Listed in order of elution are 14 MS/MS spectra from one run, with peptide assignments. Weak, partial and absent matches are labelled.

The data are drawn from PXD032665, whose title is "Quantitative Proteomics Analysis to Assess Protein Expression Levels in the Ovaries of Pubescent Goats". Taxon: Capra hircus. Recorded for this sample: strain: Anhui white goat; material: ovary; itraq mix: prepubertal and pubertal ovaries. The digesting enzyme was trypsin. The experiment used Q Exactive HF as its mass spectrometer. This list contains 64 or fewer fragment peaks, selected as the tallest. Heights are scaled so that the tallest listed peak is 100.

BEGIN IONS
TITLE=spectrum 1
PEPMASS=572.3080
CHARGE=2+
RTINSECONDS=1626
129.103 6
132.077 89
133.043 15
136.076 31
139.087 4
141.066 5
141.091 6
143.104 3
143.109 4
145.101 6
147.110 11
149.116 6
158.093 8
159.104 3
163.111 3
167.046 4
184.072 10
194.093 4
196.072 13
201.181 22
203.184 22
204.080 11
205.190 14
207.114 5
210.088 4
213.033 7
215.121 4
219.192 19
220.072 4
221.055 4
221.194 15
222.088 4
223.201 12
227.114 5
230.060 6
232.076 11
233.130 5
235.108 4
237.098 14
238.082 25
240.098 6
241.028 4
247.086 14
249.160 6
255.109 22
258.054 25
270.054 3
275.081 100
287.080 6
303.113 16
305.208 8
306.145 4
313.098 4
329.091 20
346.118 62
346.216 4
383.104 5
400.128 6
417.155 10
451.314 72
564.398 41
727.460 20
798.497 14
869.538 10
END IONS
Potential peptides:
1) NC[Carbamidomethyl]AAYLK[iTRAQ8plex] (confidence 95%)
Modifications: carbamidomethylation on C2 and an iTRAQ 8-plex tag on K7 | Bonds covered: 5 of 6 | Precursor neutral mass: 1142.601 Da
Explained peaks:
  133.043 immonium C(cam)
  136.076 immonium Y
  204.080 int(C[Carbamidomethyl]A-CO)
  232.076 int(C[Carbamidomethyl]A)
  235.108 int(AY)
  247.086 a2
  258.054 b2-NH3
  275.081 b2
  303.113 int(C[Carbamidomethyl]AA)
  306.145 int(AAY)
  329.091 b3-NH3
  346.118 b3
  400.128 b4-NH3
  417.155 b4
  451.314 y1
  564.398 y2
  727.460 y3
  798.497 y4
  869.538 y5

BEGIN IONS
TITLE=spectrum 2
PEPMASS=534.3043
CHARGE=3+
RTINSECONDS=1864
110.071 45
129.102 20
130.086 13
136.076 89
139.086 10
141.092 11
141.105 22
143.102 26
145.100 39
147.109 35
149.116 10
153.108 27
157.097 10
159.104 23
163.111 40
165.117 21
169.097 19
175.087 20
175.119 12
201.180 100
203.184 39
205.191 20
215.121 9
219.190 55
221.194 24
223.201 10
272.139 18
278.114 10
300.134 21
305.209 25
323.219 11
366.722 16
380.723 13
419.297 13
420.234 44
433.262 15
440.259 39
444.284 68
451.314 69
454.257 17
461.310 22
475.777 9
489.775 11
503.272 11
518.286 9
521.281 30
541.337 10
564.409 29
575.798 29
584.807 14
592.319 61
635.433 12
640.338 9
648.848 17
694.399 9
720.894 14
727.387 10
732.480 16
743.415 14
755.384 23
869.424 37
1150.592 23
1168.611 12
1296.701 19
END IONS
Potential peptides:
1) [iTRAQ8plex]-RPW[Oxidation]FAGDK[iTRAQ8plex] (confidence 35%)
2) [iTRAQ8plex]-RP[Oxidation]WFAGDK[iTRAQ8plex] (confidence 5%)
3) another sequence or form (confidence 60%)
These differ only in where the modification sits.
Precursor neutral mass: 1599.891 Da
Explained peaks for the leading candidate:
  380.723 b3++
  451.314 y1
  454.257 b4++
  461.310 b1
  489.775 b5++
  518.286 b6++
  541.337 b2-NH3
  575.798 b7++
  694.399 y4
  743.415 b3-NH3
  1150.592 b7

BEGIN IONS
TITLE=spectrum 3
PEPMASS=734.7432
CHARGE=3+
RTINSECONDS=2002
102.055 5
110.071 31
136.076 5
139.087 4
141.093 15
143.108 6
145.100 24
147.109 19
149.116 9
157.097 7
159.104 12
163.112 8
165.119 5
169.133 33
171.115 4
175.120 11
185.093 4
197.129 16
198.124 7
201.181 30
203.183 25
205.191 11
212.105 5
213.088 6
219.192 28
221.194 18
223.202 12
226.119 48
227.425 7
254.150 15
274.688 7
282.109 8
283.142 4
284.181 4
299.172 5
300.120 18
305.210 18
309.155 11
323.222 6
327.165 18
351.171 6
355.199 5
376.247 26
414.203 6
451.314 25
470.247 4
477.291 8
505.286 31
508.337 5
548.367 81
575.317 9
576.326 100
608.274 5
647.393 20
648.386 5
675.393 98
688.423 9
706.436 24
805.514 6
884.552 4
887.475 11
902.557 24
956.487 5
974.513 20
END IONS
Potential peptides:
1) [iTRAQ8plex]-AEAVPN[Deamidated]SPQTPVGTPK[iTRAQ8plex] (confidence 90%)
Modifications: an iTRAQ 8-plex tag on the N-terminus, deamidation on N6 and an iTRAQ 8-plex tag on K16 | Bonds covered: 11 of 15 | Precursor neutral mass: 2201.208 Da
Explained peaks:
  102.055 immonium E
  157.097 int(VG)
  169.133 int(VP-CO)
  197.129 int(VP)
  198.124 int(PQ-CO)
  226.119 int(PQ)
  254.150 int(PVG)
  274.688 y2++
  305.210 tag ion
  309.155 int(PQT-H2O)
  327.165 int(PQT)
  355.199 int(TPVG)
  376.247 b1
  451.314 y1
  477.291 a2
  505.286 b2
  548.367 y2
  576.326 b3
  675.393 b4
  688.423 y4-H2O
  706.436 y4
  805.514 y5
  884.552 y6-H2O
  887.475 b6
  902.557 y6
  956.487 b7-H2O
  974.513 b7

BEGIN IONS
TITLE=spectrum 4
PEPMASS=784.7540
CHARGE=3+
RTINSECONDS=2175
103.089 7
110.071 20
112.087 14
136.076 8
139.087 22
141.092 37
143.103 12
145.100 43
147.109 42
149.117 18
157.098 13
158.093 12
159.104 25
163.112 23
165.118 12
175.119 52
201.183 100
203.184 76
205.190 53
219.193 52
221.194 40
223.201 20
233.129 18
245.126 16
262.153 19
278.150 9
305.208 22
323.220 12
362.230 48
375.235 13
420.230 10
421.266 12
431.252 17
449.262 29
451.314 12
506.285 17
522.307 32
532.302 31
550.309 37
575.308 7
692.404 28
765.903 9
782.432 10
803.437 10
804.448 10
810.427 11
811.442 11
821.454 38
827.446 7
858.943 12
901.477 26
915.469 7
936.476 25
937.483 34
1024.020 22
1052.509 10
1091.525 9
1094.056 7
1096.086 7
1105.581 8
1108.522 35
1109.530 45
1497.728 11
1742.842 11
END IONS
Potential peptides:
1) [iTRAQ8plex]-GSTPYK[iTRAQ8plex]GDDEGIFISR selected as M+2 (confidence 99%)
Modifications: an iTRAQ 8-plex tag on the N-terminus and an iTRAQ 8-plex tag on K6 | Bonds covered: 12 of 15 | Precursor neutral mass: 2351.240 Da (M+2 peak)
Explained peaks:
  112.087 immonium R-NH3
  136.076 immonium Y
  158.093 y1-NH3
  175.119 y1
  245.126 y2-NH3
  262.153 y2
  362.230 b1
  375.235 y3
  421.266 a2
  431.252 b2-H2O
  449.262 b2
  522.307 y4
  532.302 b3-H2O
  550.309 b3
  692.404 y6
  782.432 a5
  803.437 y7-H2O
  810.427 b5
  821.454 y7
  936.476 y8
  937.483 y8 isotope
  1108.522 y10
  1109.530 y10 isotope

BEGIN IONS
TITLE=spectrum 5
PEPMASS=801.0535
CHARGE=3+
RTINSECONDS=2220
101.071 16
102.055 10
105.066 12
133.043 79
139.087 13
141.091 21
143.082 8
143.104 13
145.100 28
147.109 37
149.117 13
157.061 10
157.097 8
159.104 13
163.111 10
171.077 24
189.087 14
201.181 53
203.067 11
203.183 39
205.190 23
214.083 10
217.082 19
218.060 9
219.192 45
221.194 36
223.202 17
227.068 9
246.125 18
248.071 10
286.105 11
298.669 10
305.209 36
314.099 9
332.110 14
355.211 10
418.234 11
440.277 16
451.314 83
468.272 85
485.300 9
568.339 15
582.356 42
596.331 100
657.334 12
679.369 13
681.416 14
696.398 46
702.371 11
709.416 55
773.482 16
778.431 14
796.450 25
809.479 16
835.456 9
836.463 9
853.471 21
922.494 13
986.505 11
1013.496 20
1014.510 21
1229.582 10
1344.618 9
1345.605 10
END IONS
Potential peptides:
1) [iTRAQ8plex]-YQLSGC[Carbamidomethyl]SEDSC[Carbamidomethyl]LNMK[iTRAQ8plex] selected as M+1 (confidence 99%)
Modifications: an iTRAQ 8-plex tag on the N-terminus, carbamidomethylation on C6, carbamidomethylation on C11 and an iTRAQ 8-plex tag on K15 | Bonds covered: 12 of 14 | Precursor neutral mass: 2400.139 Da (M+1 peak)
Explained peaks:
  101.071 immonium Q
  102.055 immonium E
  133.043 immonium C(cam)
  189.087 int(SE-CO)
  203.067 int(DS)
  217.082 int(SE)
  218.060 int(GC[Carbamidomethyl])
  248.071 int(C[Carbamidomethyl]S)
  305.209 tag ion
  314.099 int(SED-H2O)
  332.110 int(SED)
  440.277 a1
  451.314 y1
  468.272 b1
  568.339 a2
  582.356 y2
  596.331 b2
  679.369 y3-NH3
  681.416 a3
  696.398 y3
  709.416 b3
  778.431 b4-H2O
  796.450 b4
  809.479 y4
  835.456 b5-H2O
  836.463 b5-H2O isotope
  853.471 b5
  1013.496 b6
  1229.582 b8
  1344.618 b9

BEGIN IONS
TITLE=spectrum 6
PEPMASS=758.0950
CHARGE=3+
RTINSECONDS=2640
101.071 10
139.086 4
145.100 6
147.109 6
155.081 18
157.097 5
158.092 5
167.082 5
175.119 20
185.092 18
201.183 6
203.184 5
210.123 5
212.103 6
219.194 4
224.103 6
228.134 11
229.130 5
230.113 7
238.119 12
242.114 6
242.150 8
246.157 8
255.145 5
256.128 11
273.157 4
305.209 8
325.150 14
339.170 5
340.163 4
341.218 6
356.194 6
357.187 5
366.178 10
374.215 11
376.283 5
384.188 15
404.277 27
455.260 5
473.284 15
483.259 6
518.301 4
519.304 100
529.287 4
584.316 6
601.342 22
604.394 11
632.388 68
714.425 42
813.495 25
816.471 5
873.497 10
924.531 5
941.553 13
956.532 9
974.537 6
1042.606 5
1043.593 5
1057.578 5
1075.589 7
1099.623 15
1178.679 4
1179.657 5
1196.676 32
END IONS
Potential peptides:
1) [iTRAQ8plex]-VDLPSGTTPGTQVLQVQAR selected as M+1 (confidence 99%)
Modifications: an iTRAQ 8-plex tag on the N-terminus | Bonds covered: 17 of 18 | Precursor neutral mass: 2271.263 Da (M+1 peak)
Explained peaks:
  101.071 immonium Q
  155.081 int(PG)
  157.097 int(PS-CO)
  158.092 y1-NH3
  167.082 int(PS-H2O)
  175.119 y1
  185.092 int(PS)
  212.103 int(TQ-H2O)
  224.103 int(PSG-H2O)
  228.134 int(QV)
  229.130 y2-NH3
  230.113 int(TQ)
  238.119 int(TPG-H2O)
  242.114 int(PSG)
  242.150 int(LQ)
  246.157 y2
  256.128 int(TPG)
  341.218 int(QVL)
  356.194 int(QVQ)
  357.187 y3-NH3
  374.215 y3
  376.283 a1
  384.188 int(PGTQ)
  404.277 b1
  473.284 y4
  483.259 int(PGTQV)
  519.304 b2
  584.316 y5-NH3
  601.342 y5
  604.394 a3
  632.388 b3
  714.425 y6
  813.495 y7
  816.471 b5
  873.497 b6
  924.531 y8-NH3
  941.553 y8
  956.532 b7-H2O
  974.537 b7
  1042.606 y9
  1057.578 b8-H2O
  1075.589 b8
  1099.623 y10
  1179.657 y11-NH3
  1196.676 y11

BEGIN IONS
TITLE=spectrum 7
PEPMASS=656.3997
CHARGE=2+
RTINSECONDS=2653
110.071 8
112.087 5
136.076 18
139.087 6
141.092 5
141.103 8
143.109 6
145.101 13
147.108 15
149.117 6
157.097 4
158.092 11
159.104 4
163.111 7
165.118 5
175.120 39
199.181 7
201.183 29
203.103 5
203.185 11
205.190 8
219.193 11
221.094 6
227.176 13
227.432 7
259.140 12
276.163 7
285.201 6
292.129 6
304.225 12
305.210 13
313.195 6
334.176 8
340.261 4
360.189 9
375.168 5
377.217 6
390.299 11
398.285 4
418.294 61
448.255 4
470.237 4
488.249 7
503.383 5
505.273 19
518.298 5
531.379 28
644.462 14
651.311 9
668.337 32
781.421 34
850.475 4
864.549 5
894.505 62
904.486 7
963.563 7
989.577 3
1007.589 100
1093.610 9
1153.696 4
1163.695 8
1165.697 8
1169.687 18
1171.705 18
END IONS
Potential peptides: unassigned
Precursor neutral mass: 1310.785 Da

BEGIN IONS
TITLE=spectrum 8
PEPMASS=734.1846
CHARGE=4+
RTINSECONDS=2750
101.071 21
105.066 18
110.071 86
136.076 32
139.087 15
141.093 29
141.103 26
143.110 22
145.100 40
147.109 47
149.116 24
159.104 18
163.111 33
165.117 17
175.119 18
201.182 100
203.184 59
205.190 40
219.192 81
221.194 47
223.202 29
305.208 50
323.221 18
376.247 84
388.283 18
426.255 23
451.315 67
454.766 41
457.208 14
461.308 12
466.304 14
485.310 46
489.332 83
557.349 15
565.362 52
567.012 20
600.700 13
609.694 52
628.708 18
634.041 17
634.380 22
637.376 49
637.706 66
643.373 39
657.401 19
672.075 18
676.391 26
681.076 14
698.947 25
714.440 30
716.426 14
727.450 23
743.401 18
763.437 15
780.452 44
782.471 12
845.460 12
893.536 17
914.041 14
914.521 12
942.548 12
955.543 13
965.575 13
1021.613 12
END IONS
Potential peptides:
1) [iTRAQ8plex]-ALPQH[Carbamidomethyl]LK[iTRAQ8plex]PFETLLSQNK[iTRAQ8plex] (confidence 60%)
2) [iTRAQ8plex]-ALPQHLK[iTRAQ8plex]PFE[Carbamidomethyl]TLLSQNK[iTRAQ8plex] (confidence 15%)
3) another sequence or form (confidence 25%)
These differ only in where the modification sits.
Precursor neutral mass: 2932.709 Da
Explained peaks for the leading candidate:
  101.071 immonium Q
  110.071 immonium H
  376.247 b1
  451.315 y1
  454.766 b5++
  485.310 b7+++
  489.332 b2
  565.362 y2
  609.694 b10+++
  643.373 b11+++
  676.391 y3-NH3
  681.076 b12+++
  714.440 b4
  727.450 b7++
  763.437 y4-NH3
  780.452 y4
  893.536 y5
  914.041 b10++
  955.543 b11-H2O++
  965.575 int(PQH[Carbamidomethyl]LK[iTRAQ8plex])
  1021.613 b6

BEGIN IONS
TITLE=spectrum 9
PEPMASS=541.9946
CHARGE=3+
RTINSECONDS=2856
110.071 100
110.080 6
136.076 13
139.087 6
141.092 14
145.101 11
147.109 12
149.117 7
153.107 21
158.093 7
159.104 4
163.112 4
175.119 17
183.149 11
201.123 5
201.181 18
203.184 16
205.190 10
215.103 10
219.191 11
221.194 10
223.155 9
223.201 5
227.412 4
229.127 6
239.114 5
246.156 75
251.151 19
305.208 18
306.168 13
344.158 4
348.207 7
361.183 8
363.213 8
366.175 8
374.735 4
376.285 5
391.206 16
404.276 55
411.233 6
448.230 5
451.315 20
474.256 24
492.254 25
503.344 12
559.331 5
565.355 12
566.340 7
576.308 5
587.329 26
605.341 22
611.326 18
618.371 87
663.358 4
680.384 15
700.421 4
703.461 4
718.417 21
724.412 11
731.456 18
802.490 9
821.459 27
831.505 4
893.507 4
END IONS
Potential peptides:
1) [iTRAQ8plex]-VVDLAPLHLDAR selected as M+1 (confidence 90%)
Modifications: an iTRAQ 8-plex tag on the N-terminus | Bonds covered: 10 of 11 | Precursor neutral mass: 1622.962 Da (M+1 peak)
Explained peaks:
  110.071 immonium H
  158.093 y1-NH3
  175.119 y1
  215.103 int(VD)
  223.155 int(LH-CO)
  229.127 y2-NH3
  246.156 y2
  251.151 int(LH)
  306.168 y5++
  344.158 y3-NH3
  361.183 y3
  366.175 int(HLD)
  376.285 a1
  404.276 b1
  411.233 y7++
  503.344 b2
  566.340 b8-H2O++
  576.308 int(PLHLD)
  611.326 y5
  618.371 b3
  703.461 a4
  724.412 y6
  731.456 b4
  802.490 b5
  821.459 y7

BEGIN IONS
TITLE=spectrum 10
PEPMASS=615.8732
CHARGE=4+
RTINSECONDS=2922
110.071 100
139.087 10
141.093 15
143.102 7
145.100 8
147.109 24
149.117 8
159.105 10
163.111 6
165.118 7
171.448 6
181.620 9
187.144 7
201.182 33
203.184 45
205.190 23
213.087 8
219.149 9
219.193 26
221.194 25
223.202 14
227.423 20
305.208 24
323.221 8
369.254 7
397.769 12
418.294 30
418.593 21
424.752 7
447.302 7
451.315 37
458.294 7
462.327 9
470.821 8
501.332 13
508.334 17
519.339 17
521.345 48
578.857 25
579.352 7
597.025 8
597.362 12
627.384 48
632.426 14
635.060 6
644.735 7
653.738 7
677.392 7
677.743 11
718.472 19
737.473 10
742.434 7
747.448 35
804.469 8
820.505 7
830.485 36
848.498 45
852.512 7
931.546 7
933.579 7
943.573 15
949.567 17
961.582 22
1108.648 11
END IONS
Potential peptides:
1) [iTRAQ8plex]-LTLDTIFVPN[Deamidated]TGK[iTRAQ8plex]K[iTRAQ8plex] (confidence 90%)
Modifications: an iTRAQ 8-plex tag on the N-terminus, deamidation on N10, an iTRAQ 8-plex tag on K13 and an iTRAQ 8-plex tag on K14 | Bonds covered: 12 of 13 | Precursor neutral mass: 2459.464 Da
Explained peaks:
  418.294 b1
  418.593 y6+++
  451.315 y1
  470.821 y3++
  501.332 b2-H2O
  519.339 b2
  521.345 y4++
  578.857 y5++
  627.384 y6++
  632.426 b3
  747.448 b4
  820.505 a5
  830.485 b5-H2O
  848.498 b5
  943.573 b6-H2O
  961.582 b6
  1108.648 b7

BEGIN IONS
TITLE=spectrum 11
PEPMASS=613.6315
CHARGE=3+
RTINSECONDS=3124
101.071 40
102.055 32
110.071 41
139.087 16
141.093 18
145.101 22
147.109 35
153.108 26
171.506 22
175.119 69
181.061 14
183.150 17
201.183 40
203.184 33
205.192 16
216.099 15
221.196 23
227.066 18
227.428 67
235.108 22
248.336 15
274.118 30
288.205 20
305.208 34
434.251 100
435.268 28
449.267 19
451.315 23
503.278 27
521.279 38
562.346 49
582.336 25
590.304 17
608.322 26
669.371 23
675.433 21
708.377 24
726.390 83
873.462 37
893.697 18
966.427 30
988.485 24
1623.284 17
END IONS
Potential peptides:
1) [iTRAQ8plex]-ESSQN[Deamidated]DFGSFFLR (confidence 85%)
2) [iTRAQ8plex]-ESSQ[Deamidated]NDFGSFFLR (confidence 5%)
Modifications: an iTRAQ 8-plex tag on the N-terminus and deamidation on N5 | Bonds covered: 11 of 12 | Precursor neutral mass: 1837.873 Da
Explained peaks for the leading candidate:
  101.071 immonium Q
  102.055 immonium E
  175.119 y1
  216.099 int(SQ)
  235.108 int(SF)
  288.205 y2
  434.251 b1
  435.268 y3
  503.278 b2-H2O
  521.279 b2
  582.336 y4
  590.304 b3-H2O
  608.322 b3
  669.371 y5
  708.377 y6-H2O
  726.390 y6
  873.462 y7
  966.427 b6
  988.485 y8

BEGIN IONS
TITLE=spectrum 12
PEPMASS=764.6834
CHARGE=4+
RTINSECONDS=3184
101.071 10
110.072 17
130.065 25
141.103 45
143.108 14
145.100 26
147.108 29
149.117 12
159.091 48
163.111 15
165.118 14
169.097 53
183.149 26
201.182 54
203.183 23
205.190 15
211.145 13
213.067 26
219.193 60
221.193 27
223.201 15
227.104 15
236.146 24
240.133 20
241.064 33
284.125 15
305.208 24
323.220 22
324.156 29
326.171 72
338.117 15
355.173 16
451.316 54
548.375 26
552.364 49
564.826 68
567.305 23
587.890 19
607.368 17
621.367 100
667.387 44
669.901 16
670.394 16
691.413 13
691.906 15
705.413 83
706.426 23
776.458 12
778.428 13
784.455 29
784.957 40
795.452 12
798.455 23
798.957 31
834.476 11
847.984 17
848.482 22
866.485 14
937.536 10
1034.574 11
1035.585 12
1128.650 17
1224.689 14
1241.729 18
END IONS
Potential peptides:
1) [iTRAQ8plex]-FDK[iTRAQ8plex]EIPAWVPLDPAAQN[Deamidated]TK[iTRAQ8plex] selected as M+2 (confidence 90%)
Modifications: an iTRAQ 8-plex tag on the N-terminus, an iTRAQ 8-plex tag on K3, deamidation on N17 and an iTRAQ 8-plex tag on K19 | Bonds covered: 13 of 18 | Precursor neutral mass: 3054.704 Da (M+2 peak)
Explained peaks:
  101.071 immonium Q
  159.091 immonium W
  240.133 int(PAA)
  284.125 int(DPA)
  326.171 int(PLD)
  355.173 int(PAW)
  451.316 y1
  552.364 y2
  564.826 b4++
  567.305 b2
  621.367 b5++
  667.387 y3
  669.901 b6++
  705.413 b7++
  778.428 y4-NH3
  795.452 y4
  798.455 b8++
  798.957 b8++ isotope
  847.984 b9++
  848.482 y5-H2O
  866.485 y5
  1034.574 y7
  1035.585 y7 isotope
  1128.650 b4
  1224.689 b5-NH3
  1241.729 b5

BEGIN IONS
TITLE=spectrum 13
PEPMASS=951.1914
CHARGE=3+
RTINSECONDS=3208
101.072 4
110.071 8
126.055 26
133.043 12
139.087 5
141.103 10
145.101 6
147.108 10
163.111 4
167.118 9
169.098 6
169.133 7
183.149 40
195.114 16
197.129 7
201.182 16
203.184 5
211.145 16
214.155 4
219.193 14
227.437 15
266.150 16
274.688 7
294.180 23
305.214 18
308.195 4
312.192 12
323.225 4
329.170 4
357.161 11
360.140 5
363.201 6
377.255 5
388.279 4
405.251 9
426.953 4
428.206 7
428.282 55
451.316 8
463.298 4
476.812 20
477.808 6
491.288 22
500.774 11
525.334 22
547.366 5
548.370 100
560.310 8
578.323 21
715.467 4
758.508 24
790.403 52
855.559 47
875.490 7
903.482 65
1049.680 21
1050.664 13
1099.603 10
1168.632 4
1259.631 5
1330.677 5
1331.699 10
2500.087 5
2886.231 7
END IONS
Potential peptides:
1) [iTRAQ8plex]-WSPDIPVC[Carbamidomethyl]APITC[Carbamidomethyl]PPPPIPK[iTRAQ8plex] selected as M+1 (confidence 99%)
Modifications: an iTRAQ 8-plex tag on the N-terminus, carbamidomethylation on C8, carbamidomethylation on C13 and an iTRAQ 8-plex tag on K20 | Bonds covered: 13 of 19 | Precursor neutral mass: 2850.552 Da (M+1 peak)
Explained peaks:
  133.043 immonium C(cam)
  141.103 int(AP-CO)
  167.118 int(PP-CO)
  169.098 int(AP)
  169.133 int(PV-CO)
  183.149 int(IP-CO)
  195.114 int(PP)
  197.129 int(PV)
  211.145 int(IP)
  274.688 y2++
  294.180 int(PIT-H2O)
  305.214 tag ion
  308.195 int(PPI)
  312.192 int(PIT)
  357.161 int(PVC[Carbamidomethyl])
  405.251 int(PPPI)
  428.282 y5++
  451.316 y1
  463.298 a1
  476.812 y6++
  491.288 b1
  525.334 y7++
  548.370 y2
  560.310 b2-H2O
  578.323 b2
  758.508 y4
  790.403 b4
  855.559 y5
  875.490 a5
  903.482 b5
  1049.680 y7
  1099.603 b7
  1259.631 b8
  1330.677 b9

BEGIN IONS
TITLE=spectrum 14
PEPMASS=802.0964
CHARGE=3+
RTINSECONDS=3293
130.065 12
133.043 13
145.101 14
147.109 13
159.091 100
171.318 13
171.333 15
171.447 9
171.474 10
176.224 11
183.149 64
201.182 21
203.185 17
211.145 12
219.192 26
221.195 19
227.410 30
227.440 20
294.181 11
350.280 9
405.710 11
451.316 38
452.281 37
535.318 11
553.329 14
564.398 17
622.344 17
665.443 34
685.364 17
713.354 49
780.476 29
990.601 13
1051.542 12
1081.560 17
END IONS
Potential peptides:
1) [iTRAQ8plex]-FTC[Carbamidomethyl]PLTGM[Oxidation]WPIN[Deamidated]TLK[iTRAQ8plex] (confidence 90%)
Modifications: an iTRAQ 8-plex tag on the N-terminus, carbamidomethylation on C3, oxidation on M8, deamidation on N12 and an iTRAQ 8-plex tag on K15 | Bonds covered: 9 of 14 | Precursor neutral mass: 2403.267 Da
Explained peaks:
  133.043 immonium C(cam)
  159.091 immonium W
  451.316 y1
  452.281 b1
  535.318 b2-H2O
  553.329 b2
  564.398 y2
  665.443 y3
  685.364 a3
  713.354 b3
  780.476 y4
  990.601 y6
  1081.560 b7